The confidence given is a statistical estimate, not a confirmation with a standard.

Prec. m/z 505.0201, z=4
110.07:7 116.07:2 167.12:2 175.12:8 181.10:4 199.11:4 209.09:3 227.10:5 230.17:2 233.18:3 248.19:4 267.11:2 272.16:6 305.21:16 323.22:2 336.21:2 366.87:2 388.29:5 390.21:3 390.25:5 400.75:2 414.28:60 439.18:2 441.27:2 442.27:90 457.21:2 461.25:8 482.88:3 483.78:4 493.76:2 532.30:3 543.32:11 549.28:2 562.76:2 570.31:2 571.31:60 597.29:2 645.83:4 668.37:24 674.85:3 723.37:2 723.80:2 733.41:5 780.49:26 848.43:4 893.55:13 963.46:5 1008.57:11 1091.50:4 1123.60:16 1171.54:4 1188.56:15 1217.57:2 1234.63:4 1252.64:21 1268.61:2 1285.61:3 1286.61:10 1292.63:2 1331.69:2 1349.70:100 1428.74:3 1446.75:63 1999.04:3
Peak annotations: 175.12 y1 | 390.21 y3 | 461.25 y4 | 893.55 y5 | 1008.57 y6 | 1123.60 y7 | 1252.64 y8 | 1349.70 y9 | 1446.75 y10 | 442.27 b1 | 571.31 b2 | 668.37 b3 | 562.76 b7++ | 1234.63 y8-H2O | 1331.69 y9-H2O | 1428.74 y10-H2O | 414.28 a1 | 543.32 a2 | 199.11 int EP-CO | 209.09 int EP-H2O | 227.10 int EP | 439.18 int PPED | 110.07 immonium H | 305.21 tag ion
Suggested sequence: [+304.2071]-HEPPEDDK[+304.2071]ASQR (confidence 0.99)
Mods: a TMTpro tag on the N-terminus and a TMTpro tag on K8 | Elemental formula: C73[13C]14H139N21[15N]4O29 | Monoisotopic mass: 2016.0522 Da | Explained intensity: 77% | Backbone bonds with an ion: 10 of 11 | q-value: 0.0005 | Source protein: Calsequestrin-1 (Casq1, O09165) | Order not fixed by the main ion series: S10-Q11

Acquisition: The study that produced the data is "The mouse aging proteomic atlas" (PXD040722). The sample was taken from Mus musculus. Sample conditions: strain: C57BL/6J; genotype: wild type; mixed in run: ages 6, 15, 24 and 30 months. Proteins were cut into peptides with trypsin. Run on Orbitrap Fusion Lumos.